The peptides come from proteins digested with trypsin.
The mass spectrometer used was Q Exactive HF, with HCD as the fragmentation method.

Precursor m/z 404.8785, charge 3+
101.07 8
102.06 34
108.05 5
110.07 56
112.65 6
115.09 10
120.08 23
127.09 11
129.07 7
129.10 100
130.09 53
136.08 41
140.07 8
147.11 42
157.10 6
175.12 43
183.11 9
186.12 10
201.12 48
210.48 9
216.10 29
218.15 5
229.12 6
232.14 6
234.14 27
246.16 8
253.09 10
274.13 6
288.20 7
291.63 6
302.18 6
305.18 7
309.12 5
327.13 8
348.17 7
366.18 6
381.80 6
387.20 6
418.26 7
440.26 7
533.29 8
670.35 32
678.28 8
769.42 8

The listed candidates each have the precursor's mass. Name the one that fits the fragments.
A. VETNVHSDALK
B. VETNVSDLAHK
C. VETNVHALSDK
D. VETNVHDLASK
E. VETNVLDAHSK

Option D. Compare the matched b and y ions: 5 for A, 4 for B, 5 for C, 8 for D and 5 for E.

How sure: 0.99
Fragment matches: 102.06 is E immonium, 110.07 is H immonium, 129.10 is y1-H2O, 130.09 is y1-NH3, 147.11 is y1, 201.12 is a2, 229.12 is b2, 234.14 is y2, 302.18 is a3, 305.18 is y3, 366.18 is int HDL, 418.26 is y4, 533.29 is y5, 670.35 is y6, 769.42 is y7